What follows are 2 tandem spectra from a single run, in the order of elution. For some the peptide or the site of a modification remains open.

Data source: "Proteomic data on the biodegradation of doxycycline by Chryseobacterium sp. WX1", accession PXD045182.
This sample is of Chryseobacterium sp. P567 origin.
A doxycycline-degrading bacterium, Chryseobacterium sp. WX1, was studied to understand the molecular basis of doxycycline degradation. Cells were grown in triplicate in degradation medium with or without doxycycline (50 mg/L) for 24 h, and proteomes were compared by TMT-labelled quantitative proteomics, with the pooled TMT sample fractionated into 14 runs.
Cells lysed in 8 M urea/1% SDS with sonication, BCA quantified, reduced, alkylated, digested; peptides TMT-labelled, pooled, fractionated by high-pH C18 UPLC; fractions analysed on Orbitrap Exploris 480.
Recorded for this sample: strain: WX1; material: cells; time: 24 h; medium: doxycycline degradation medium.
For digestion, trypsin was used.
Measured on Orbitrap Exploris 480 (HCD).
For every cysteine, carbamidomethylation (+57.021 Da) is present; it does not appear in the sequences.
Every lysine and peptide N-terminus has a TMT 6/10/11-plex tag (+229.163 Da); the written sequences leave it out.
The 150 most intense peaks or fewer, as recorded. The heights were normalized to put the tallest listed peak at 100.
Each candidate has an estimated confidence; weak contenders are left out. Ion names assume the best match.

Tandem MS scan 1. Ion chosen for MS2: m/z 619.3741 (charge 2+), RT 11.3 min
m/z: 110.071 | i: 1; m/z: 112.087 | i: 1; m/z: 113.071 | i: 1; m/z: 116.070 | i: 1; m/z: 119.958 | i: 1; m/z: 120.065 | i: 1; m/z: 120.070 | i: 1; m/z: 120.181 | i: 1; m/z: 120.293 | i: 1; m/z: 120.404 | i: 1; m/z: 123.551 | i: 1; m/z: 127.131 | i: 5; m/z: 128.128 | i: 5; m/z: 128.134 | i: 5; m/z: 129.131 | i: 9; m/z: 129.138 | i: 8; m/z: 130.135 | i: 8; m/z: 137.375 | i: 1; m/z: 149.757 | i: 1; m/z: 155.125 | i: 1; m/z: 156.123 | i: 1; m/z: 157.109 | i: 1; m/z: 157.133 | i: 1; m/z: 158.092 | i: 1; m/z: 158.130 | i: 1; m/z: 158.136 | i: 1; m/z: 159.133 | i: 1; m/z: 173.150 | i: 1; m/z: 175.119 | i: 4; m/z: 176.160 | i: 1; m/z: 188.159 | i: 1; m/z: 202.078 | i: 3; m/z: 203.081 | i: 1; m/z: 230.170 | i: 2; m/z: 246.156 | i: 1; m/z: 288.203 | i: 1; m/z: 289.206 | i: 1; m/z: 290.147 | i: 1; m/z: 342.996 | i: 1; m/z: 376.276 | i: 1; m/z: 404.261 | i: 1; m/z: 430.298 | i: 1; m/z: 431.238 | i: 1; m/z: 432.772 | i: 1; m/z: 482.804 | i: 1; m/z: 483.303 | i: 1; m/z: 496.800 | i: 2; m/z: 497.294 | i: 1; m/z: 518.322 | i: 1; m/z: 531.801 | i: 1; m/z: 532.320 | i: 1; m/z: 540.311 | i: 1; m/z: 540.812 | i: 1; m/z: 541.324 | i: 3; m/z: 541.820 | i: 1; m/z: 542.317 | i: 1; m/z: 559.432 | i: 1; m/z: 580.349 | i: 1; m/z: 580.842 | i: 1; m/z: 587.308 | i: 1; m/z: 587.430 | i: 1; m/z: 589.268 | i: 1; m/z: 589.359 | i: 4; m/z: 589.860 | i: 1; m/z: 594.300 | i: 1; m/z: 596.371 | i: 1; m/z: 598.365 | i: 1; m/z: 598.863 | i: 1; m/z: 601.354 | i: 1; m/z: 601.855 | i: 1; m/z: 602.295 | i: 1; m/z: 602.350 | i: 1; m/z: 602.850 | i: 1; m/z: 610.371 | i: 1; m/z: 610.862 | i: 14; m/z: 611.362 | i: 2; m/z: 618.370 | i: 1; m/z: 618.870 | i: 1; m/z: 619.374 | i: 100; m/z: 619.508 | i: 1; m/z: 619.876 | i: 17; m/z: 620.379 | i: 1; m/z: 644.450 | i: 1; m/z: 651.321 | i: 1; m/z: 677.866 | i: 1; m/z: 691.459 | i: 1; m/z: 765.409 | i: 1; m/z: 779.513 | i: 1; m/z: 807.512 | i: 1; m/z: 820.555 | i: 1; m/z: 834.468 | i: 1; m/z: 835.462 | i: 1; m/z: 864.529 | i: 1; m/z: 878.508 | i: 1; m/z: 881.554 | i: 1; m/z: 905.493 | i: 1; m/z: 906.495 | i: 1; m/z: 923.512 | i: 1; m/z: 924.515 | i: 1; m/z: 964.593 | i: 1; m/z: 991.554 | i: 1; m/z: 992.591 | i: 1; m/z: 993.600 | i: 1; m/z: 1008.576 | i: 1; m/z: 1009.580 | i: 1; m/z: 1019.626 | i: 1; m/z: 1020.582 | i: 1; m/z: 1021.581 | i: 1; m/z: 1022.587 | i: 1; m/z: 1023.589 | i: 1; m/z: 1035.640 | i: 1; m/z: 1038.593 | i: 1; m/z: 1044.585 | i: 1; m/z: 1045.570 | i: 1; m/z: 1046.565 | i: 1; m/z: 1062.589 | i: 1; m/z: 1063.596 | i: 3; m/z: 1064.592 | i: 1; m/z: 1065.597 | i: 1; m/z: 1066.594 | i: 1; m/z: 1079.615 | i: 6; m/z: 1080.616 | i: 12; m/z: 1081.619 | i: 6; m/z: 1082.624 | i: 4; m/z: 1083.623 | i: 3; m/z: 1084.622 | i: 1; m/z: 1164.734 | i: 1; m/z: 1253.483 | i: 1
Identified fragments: y1 +R = 175.119; y2 +A = 246.156; y4 +GQ = 431.238; y5 +Y = 594.300; y6 +G = 651.321; b1 +K = 587.430; b2 +G = 644.450; b3 +Y = 807.512; b4 +G = 864.529; b4^2+ = 432.772; b5 +Q = 992.591; b5^2+ = 496.800; b6^2+ +A = 532.320; y1-H2O = 157.109; y1-NH3 = 158.092; a1 = 559.432; a3 = 779.513; a5 = 964.593; precursor-H2O^2+ = 610.371; precursor-NH3^2+ = 610.862; precursor^2+ = 619.374; imm R-NH3 = 112.087; tag ion = 230.170; reporter ion = 127.131; reporter ion = 128.128; reporter ion = 128.134; reporter ion = 129.131; reporter ion = 129.138; reporter ion = 130.135; precursor-NH3^2+ isotope = 611.362; precursor^2+ isotope = 619.876; precursor^2+ 2nd isotope = 620.379; b5 isotope = 993.600
Peptide: KGYGQAR
Probability correct: 70%

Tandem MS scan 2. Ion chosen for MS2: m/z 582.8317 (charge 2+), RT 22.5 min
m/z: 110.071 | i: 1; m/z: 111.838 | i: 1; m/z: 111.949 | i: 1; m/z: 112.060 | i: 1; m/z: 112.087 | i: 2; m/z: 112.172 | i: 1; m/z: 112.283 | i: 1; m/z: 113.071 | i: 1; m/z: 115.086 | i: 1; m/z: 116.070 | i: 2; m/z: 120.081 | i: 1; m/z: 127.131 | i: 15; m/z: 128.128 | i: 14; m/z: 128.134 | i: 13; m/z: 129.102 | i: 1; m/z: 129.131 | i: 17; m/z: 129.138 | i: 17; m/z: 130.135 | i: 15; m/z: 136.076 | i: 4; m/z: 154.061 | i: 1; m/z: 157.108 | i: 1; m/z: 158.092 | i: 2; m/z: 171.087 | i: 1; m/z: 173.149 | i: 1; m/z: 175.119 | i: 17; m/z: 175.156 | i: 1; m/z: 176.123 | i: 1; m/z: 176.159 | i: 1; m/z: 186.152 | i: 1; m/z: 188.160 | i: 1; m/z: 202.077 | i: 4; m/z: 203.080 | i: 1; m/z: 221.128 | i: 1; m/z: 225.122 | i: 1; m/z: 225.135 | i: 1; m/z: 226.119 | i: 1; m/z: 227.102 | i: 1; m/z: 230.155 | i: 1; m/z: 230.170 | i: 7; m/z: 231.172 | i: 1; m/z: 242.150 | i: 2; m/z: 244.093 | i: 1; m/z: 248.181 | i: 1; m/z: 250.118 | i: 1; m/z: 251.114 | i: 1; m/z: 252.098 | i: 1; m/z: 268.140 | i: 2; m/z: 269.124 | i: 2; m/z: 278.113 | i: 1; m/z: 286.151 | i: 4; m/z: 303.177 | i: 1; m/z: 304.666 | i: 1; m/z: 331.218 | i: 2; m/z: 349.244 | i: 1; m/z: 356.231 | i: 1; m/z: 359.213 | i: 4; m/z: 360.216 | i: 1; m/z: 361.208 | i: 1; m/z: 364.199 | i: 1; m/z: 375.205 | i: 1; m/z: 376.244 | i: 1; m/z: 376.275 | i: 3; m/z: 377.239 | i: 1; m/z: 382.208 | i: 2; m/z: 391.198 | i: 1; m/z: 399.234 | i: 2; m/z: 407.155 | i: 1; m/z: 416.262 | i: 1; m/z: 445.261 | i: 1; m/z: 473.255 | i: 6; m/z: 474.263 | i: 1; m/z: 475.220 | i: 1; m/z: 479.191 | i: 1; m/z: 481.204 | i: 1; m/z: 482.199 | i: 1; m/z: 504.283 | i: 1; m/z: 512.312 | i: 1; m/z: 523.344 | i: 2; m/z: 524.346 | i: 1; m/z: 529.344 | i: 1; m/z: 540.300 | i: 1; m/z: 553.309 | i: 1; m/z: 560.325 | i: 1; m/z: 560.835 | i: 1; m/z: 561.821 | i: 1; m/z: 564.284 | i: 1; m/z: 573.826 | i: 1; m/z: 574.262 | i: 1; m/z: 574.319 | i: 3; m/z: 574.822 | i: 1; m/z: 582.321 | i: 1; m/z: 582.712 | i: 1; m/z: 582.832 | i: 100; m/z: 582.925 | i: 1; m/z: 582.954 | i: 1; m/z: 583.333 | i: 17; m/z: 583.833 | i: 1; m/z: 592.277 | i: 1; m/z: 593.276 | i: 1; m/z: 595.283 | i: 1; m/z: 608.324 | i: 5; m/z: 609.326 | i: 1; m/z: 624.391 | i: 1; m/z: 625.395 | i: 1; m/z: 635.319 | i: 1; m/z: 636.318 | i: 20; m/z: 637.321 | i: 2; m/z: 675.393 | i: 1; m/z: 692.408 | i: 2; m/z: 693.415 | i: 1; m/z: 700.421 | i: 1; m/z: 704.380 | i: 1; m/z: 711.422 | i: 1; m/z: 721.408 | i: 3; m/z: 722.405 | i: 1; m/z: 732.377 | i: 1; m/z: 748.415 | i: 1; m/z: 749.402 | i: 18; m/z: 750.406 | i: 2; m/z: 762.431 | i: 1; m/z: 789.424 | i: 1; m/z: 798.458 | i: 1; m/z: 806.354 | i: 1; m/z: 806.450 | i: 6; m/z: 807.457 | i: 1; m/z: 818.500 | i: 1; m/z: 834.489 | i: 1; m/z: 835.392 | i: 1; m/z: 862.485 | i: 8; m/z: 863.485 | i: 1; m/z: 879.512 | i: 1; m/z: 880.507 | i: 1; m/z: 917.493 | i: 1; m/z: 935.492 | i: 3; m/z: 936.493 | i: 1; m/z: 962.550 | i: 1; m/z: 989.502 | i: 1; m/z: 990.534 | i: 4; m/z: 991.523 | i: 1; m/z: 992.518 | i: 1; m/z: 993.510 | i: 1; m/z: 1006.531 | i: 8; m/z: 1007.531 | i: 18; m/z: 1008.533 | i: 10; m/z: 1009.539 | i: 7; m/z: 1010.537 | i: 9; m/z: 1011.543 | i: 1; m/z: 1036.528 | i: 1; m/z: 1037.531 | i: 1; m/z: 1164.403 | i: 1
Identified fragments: y1 +R = 175.119; y2 +Q = 303.177; y3 +L = 416.262; y4 +I = 529.344; y5 +Y = 692.408; y6 +N = 806.450; b1 +E = 359.213; b2 +N = 473.255; b3 +Y = 636.318; b4 +I = 749.402; b5 +L = 862.485; y1-H2O = 157.108; y1-NH3 = 158.092; y2-NH3 = 286.151; y3-NH3 = 399.234; y6-NH3 = 789.424; b4-NH3 = 732.377; a1 = 331.218; a2 = 445.261; a3 = 608.324; a4 = 721.408; a5 = 834.489; precursor-H2O^2+ = 573.826; precursor-NH3^2+ = 574.319; precursor^2+ = 582.832; internal-LQ = 242.150; internal-NY-CO = 250.118; internal-NY = 278.113; internal-NYI = 391.198; internal-NYIL = 504.283; imm R-NH3 = 112.087; imm Y = 136.076; tag ion = 230.170; reporter ion = 127.131; reporter ion = 128.128; reporter ion = 128.134; reporter ion = 129.131; reporter ion = 129.138; reporter ion = 130.135; y1 isotope = 176.123; tag ion isotope = 231.172; b1 isotope = 360.216; b2 isotope = 474.263; precursor-NH3^2+ isotope = 574.822; precursor^2+ isotope = 583.333; precursor^2+ 2nd isotope = 583.833; a3 isotope = 609.326; b3 isotope = 637.321; y5 isotope = 693.415; a4 isotope = 722.405; b4 isotope = 750.406; y6 isotope = 807.457; b5 isotope = 863.485
Peptide: ENYILQR
Probability correct: 95%
Elemental formula: C49[13C]4H86N13[15N]O15 | Share of listed intensity explained: 75% | Order not shown by the fragments: none